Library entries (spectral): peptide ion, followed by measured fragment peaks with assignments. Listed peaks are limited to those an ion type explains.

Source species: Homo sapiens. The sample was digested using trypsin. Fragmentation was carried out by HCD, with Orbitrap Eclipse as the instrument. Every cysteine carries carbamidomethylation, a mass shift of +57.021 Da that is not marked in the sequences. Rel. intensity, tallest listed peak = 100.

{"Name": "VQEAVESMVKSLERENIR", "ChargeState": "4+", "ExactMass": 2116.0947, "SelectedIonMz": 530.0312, "ions": {"143.1172": [10, "int AV-CO"], "171.1121": [5, "int AV"], "173.0913": [7, "int EA-CO"], "175.1185": [5, "y1"], "183.0757": [5, "int EA-H2O"], "200.1394": [2, "a2"], "201.0863": [17, "int EA"], "201.1226": [4, "int SL"], "211.1070": [13, "b2-NH3"], "228.1337": [23, "b2"], "229.1173": [5, "int VE"], "258.1079": [5, "int QE"], "271.1765": [3, "y2-NH3"], "282.1436": [5, "int EAV-H2O"], "300.1553": [5, "int EAV"], "357.1765": [4, "b3"], "411.1880": [6, "b4-NH3"], "428.2134": [2, "b4"], "487.9330": [16, "y12 3+"], "508.7777": [13, "y8 2+"], "563.9696": [21, "y14 3+"], "572.8249": [19, "y9 2+"], "587.6494": [16, "y15 3+"], "587.9838": [19, "y15 3+ 13C"], "622.3596": [25, "y10 2+"], "630.6640": [15, "y16 3+"], "687.8793": [17, "y11 2+"], "722.8888": [4, "y12-NH3 2+"], "731.3966": [72, "y12 2+"], "786.9134": [10, "y13-H2O 2+"], "795.9169": [100, "y13 2+"], "845.4512": [33, "y14 2+"], "880.9683": [17, "y15 2+"], "945.4905": [3, "y16 2+"]}}
Confidence in the match: near certain, 99%